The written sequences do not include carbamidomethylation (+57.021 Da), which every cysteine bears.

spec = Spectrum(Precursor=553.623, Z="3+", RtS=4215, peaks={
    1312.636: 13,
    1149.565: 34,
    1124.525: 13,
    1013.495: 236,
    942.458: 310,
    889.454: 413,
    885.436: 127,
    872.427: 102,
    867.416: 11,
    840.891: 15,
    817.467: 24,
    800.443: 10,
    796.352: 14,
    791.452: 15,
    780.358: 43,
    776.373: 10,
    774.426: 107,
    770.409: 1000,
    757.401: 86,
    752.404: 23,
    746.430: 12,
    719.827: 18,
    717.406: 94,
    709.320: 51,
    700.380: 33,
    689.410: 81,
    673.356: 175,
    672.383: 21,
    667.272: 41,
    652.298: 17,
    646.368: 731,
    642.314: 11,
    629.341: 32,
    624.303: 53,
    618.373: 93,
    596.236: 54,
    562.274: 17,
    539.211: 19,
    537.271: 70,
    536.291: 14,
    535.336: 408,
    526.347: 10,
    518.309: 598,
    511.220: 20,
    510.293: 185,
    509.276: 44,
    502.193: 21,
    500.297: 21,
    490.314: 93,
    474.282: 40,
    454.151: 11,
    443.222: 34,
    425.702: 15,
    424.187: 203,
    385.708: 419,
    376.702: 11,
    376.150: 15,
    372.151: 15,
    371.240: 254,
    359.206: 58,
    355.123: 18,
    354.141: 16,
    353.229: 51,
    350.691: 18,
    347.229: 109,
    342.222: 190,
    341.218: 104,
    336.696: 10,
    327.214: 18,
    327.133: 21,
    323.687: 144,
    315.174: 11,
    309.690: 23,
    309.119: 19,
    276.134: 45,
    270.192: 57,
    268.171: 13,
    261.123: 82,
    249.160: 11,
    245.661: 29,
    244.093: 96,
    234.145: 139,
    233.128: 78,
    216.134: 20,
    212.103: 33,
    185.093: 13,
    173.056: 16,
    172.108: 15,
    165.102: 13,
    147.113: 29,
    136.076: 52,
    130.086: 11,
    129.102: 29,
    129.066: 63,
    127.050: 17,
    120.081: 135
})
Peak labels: y1 +K = 147.11, y2 +S = 234.15, y3 +I = 347.23, y4 +Y = 510.29, y5 +Y = 673.36, y6 +P = 770.41, y6++ = 385.71, y7 +D = 885.44, y7++ = 443.22, y8 +G = 942.46, y9 +A = 1013.50, b2 +RL = 270.19, b3 +T = 371.24, b4 +F = 518.31, b5 +Q = 646.37, b5++ = 323.69, b6 +A = 717.41, b6++ = 359.21, b7 +G = 774.43, b8 +D = 889.45, b10 +PY = 1149.57, b11 +Y = 1312.64, y1-H2O = 129.10, y1-NH3 = 130.09, y2-H2O = 216.13, y6-H2O = 752.40, y6-H2O++ = 376.70, y10-NH3 = 1124.53, y10-H2O++ = 562.27, b3-H2O = 353.23, b4-H2O = 500.30, b5-NH3 = 629.34, b5-NH3++ = 315.17, b6-NH3 = 700.38, b6-NH3++ = 350.69, b7-NH3 = 757.40, b8-NH3 = 872.43, a4 = 490.31, a5 = 618.37, a6 = 689.41, a7 = 746.43, internal AG = 129.07, internal GD = 173.06, internal PY-CO = 233.13, internal AGD = 244.09, internal PY = 261.12, internal FQ = 276.13, internal YY = 327.13, internal QAGD = 372.15, internal DPY = 376.15, internal PYY = 424.19, internal PYYI = 537.27, internal DPYY = 539.21, internal PYYIS = 624.30, imm. F = 120.08, imm. Y = 136.08
Putative IDs:
* RLTFQAGDPYYISK [very strong, 99%]
Modified residues: none | Elemental formula: C77H115N19O22 | Monoisotopic mass: 1657.8464 Da | Explained intensity: 83% | Backbone bonds with an ion: 12 of 13 | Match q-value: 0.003 | Species: Homo sapiens | Neutral mass: 1657.847 Da | Cleavage: one end was not made by the enzyme

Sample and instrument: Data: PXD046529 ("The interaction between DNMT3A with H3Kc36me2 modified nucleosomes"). The sample is from Homo sapiens. The sample: material: recombinant DNMT3A1 (1-427) in complex with H3Kc36me2 nucleosomes; treatment: EDC/sulfo-NHS cross-linking; extract: gel bands above DNMT3A1 1-427, tryptic digest. The digesting enzyme was trypsin. Instrument: Orbitrap Fusion Lumos.